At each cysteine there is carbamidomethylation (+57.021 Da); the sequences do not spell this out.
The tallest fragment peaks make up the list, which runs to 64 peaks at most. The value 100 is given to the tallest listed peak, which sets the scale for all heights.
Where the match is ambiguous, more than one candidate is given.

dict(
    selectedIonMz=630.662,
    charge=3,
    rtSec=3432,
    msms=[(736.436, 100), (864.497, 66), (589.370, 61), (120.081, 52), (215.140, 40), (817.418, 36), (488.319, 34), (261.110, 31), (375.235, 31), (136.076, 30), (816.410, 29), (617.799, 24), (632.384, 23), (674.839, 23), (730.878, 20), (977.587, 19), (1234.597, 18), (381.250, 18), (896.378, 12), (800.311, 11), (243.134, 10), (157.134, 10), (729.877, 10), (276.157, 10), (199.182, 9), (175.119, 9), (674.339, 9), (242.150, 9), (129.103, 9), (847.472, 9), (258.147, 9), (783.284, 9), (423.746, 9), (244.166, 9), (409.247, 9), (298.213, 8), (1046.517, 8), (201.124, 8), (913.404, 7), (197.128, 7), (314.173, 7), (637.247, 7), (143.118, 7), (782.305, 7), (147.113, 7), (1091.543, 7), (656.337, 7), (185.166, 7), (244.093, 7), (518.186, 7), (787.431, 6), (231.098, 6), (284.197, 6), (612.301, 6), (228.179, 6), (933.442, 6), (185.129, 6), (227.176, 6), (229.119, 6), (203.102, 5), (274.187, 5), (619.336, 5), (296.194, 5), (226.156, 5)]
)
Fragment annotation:
- y1 +R, 175.119
- y2 +V, 274.187
- y3 +T, 375.235
- y4 +L, 488.319
- y5 +T, 589.370
- y6 +F, 736.436
- y7 +Q, 864.497
- y8 +L, 977.587
- b2 +TE, 231.098
- b5 +NEY, 637.247
- b6 +Y, 800.311
- b7 +L, 913.404
- y7-17, 847.472
- y7-18(2+), 423.746
- b6-18, 782.305
- b6-17, 783.284
- b7-17, 896.378
- a2, 203.102
- int TL-18, 197.128
- int LL-28, 199.182
- int TV, 201.124
- int TL, 215.140
- int LL, 227.176
- int LQ, 242.150
- int EN, 244.093
- imm. F, 120.081
- imm. Y, 136.076
Peptide call: TENEYYLLQFTLTVR
Assignment confidence: almost certain
Competing matches: n/a
Mods: none; Theoretical neutral mass: 1888.9571 Da; Share of listed intensity explained: 57%; Protein match: Protein-cysteine N-palmitoyltransferase HHAT (HHAT, Q5VTY9); Precursor neutral mass: 1888.964 Da; Residues whose order the peaks leave open: T1-E2, N3-Y5

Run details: Biological source: Homo sapiens. Cleaved with trypsin. The spectra were recorded with HCD fragmentation.